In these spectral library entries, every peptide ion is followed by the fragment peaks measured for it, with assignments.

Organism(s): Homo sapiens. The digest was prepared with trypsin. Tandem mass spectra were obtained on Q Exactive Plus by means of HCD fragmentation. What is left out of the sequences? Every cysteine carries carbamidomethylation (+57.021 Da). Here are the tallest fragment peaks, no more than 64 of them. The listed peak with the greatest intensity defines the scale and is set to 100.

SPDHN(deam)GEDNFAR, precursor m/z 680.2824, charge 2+
101.072 | 15; 102.056 | 11 (E immonium); 110.071 | 54 (H immonium); 120.081 | 8 (F immonium); 129.102 | 100
130.087 | 24; 133.043 | 6; 136.076 | 41; 147.113 | 49; 156.076 | 17
157.097 | 17 (a2+); 175.119 | 37 (y1+); 185.093 | 10 (b2+); 187.072 | 6; 187.145 | 17
200.140 | 14; 201.124 | 8; 213.087 | 7; 215.139 | 7; 218.151 | 12
225.099 | 7; 227.104 | 6; 230.115 | 10; 240.134 | 27; 246.182 | 6
253.093 | 21; 258.147 | 14; 272.173 | 15; 275.069 | 8; 276.154 | 6
278.115 | 10; 282.111 | 7 (b3-H2O+); 288.204 | 17; 289.096 | 6; 289.188 | 8
348.168 | 8; 492.234 | 8; 507.272 | 17 (y4+); 530.726 | 26 (y9++); 552.201 | 8 (b5+)
566.263 | 12; 579.239 | 7 (y10-H2O++); 615.294 | 8; 616.308 | 21; 622.303 | 8 (y5+)
635.284 | 8; 636.760 | 7 (y11++); 647.798 | 7; 662.289 | 7; 663.310 | 8
671.323 | 7; 756.349 | 10; 763.349 | 9; 808.357 | 33 (y7+); 862.415 | 11
877.371 | 8; 905.383 | 6 (y8-H2O+); 906.361 | 10 (y8-NH3+); 923.385 | 46 (y8+); 943.449 | 8
991.460 | 16; 1060.440 | 10 (y9+); 1071.506 | 7; 1104.542 | 13
Posterior probability: 0.99

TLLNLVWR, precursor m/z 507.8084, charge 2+
101.071 | 9; 110.071 | 6; 119.049 | 2; 120.081 | 15; 126.091 | 1
129.102 | 7; 130.086 | 4; 136.076 | 7; 142.123 | 3; 143.118 | 9
147.113 | 4; 157.133 | 2; 158.092 | 2 (y1-NH3+); 159.091 | 2 (W immonium); 166.061 | 1
171.112 | 4; 175.119 | 19 (y1+); 183.113 | 2; 187.144 | 100 (a2+); 195.149 | 3
197.128 | 1 (b2-H2O+); 199.180 | 9 (internal LL-CO); 200.138 | 3 (internal LN-CO); 201.123 | 2; 215.139 | 32 (b2+)
219.148 | 2; 227.175 | 3 (internal LL); 228.071 | 2; 228.134 | 14 (internal LN); 235.106 | 1
251.149 | 2; 254.479 | 1; 261.160 | 1; 266.124 | 1; 270.177 | 1
303.204 | 2; 310.212 | 1 (b3-H2O+); 311.173 | 1; 313.224 | 1; 327.202 | 3 (internal NLV)
341.217 | 8 (internal LLN); 344.170 | 7 (y2-NH3+); 361.197 | 10 (y2+); 395.265 | 2; 416.286 | 3
425.239 | 2 (b4-NH3+); 440.289 | 1 (internal LNLV); 443.239 | 3 (y3-NH3+); 445.167 | 1; 460.266 | 15 (y3+)
573.350 | 14 (y4+); 643.411 | 3; 670.364 | 6 (y5-NH3+); 687.393 | 40 (y5+); 698.357 | 4
714.451 | 2; 783.449 | 3 (y6-NH3+); 800.477 | 64 (y6+); 800.631 | 2; 811.445 | 2
843.452 | 2; 856.385 | 2; 913.554 | 3 (y7+); 969.476 | 1
Posterior probability: 0.99

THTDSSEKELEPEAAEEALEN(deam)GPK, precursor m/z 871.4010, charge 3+
102.055 | 21 (E immonium); 110.071 | 19 (H immonium); 129.102 | 53 (y1-H2O+); 130.086 | 11 (y1-NH3+); 136.076 | 14
147.113 | 15 (y1+); 155.081 | 10 (internal GP); 175.119 | 16; 187.143 | 11; 195.087 | 27
199.108 | 16 (internal EP-CO); 200.140 | 12; 201.087 | 12 (internal EA); 201.123 | 10; 215.139 | 10 (internal EL-CO)
217.082 | 18 (internal TD); 222.087 | 14; 227.103 | 25 (internal EP); 229.118 | 11; 239.114 | 100 (b2+)
243.133 | 14 (internal EL); 244.165 | 15 (y2+); 246.145 | 31; 272.172 | 24; 288.118 | 10
298.139 | 22 (internal PEA); 301.187 | 47 (y3+); 340.161 | 13 (b3+); 350.170 | 10; 369.178 | 10 (internal PEAA)
455.188 | 13 (b4+); 479.214 | 11; 499.215 | 12 (b9-H2O++); 545.263 | 12 (y5+); 564.761 | 10 (b10++)
615.277 | 9; 658.337 | 21 (y6+); 678.320 | 27 (y13++); 729.382 | 30 (y7+); 740.285 | 17 (b7-H2O+)
758.293 | 17 (b7+); 759.307 | 11; 775.320 | 11; 832.396 | 11; 844.399 | 10
858.413 | 16 (y8+); 861.916 | 11; 890.404 | 10; 987.462 | 28 (y9+); 997.418 | 18 (b9-H2O+)
1019.462 | 12; 1055.449 | 14; 1058.492 | 36 (y10+); 1111.582 | 23; 1129.534 | 39 (y11+)
1131.532 | 18; 1178.538 | 11 (y22-H2O++); 1257.561 | 28 (b11+); 1258.570 | 33 (y12+); 1283.620 | 59
1284.605 | 20; 1355.636 | 78 (y13+); 1484.646 | 10; 1485.668 | 11
Posterior probability: 0.98

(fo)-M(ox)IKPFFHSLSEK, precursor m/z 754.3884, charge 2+
101.071 | 5; 102.055 | 5 (E immonium); 110.071 | 13 (H immonium); 120.081 | 22 (F immonium); 129.102 | 100 (y1-H2O+)
130.086 | 9 (y1-NH3+); 136.076 | 12; 143.118 | 3; 147.113 | 17 (y1+); 155.081 | 4
157.133 | 3; 159.092 | 3; 169.134 | 4; 173.056 | 3; 173.129 | 6
175.119 | 17; 176.038 | 3 (b1+); 185.129 | 3; 185.164 | 4; 187.144 | 3
197.128 | 8; 199.181 | 7; 201.123 | 5; 207.113 | 4; 212.103 | 6
226.119 | 4; 226.155 | 4; 244.165 | 6; 254.150 | 6; 258.145 | 4 (y2-H2O+)
261.126 | 11 (a2+); 335.208 | 4; 354.214 | 17; 363.187 | 8 (y3+); 371.241 | 5
392.199 | 3 (internal PFF); 476.272 | 4 (y4+); 485.255 | 5; 529.260 | 4; 546.287 | 5 (y9++)
563.304 | 9 (y5+); 616.288 | 4 (internal PFFHS); 681.330 | 4 (b11++); 688.427 | 4; 700.359 | 9 (y6+)
701.371 | 5; 711.358 | 4; 722.383 | 9 (precursor-CH4SO++); 729.375 | 5 (internal PFFHSL); 737.419 | 6
738.396 | 14; 808.422 | 4; 816.404 | 4; 817.467 | 3; 840.436 | 4
847.431 | 7 (y7+); 927.439 | 3; 945.445 | 5; 946.465 | 4; 1026.503 | 4
1073.536 | 6 (y9-H2O+); 1091.550 | 51 (y9+); 1118.562 | 4; 1219.638 | 4 (y10+)
Posterior probability: 0.90